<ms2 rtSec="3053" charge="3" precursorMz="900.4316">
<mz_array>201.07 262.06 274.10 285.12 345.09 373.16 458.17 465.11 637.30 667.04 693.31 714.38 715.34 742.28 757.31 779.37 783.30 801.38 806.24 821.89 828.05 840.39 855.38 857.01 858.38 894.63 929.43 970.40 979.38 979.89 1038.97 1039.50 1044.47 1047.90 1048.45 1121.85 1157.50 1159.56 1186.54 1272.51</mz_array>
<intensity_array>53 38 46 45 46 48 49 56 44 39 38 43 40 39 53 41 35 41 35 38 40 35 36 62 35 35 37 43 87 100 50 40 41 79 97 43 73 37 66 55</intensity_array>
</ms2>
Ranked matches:
* LSQEFHSLEDKLDLDH[Carbamidomethyl]KSEEDK	low
* LSQEFHSLEDKLDLDHKSE[Carbamidomethyl]EDK	very low
* LSQEFHSLEDKLDLDHK[Carbamidomethyl]SEEDK	very low
Neutral mass: 2698.273 Da
Interpreted peaks, taking the likeliest candidate: 201.07 -> b2, 262.06 -> y2, 458.17 -> b4, 693.31 -> y11^2+, 714.38 -> b12^2+, 742.28 -> b6, 757.31 -> y12^2+, 894.63 -> p-18^3+, 929.43 -> y7, 979.89 -> y16^2+, 1044.47 -> y8, 1048.45 -> y17^2+, 1121.85 -> y18^2+, 1157.50 -> y9, 1186.54 -> b10, 1272.51 -> y10

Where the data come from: Proteolytic enzyme: trypsin. The fragmentation method was HCD. Fragment tolerance: 0.5 m/z.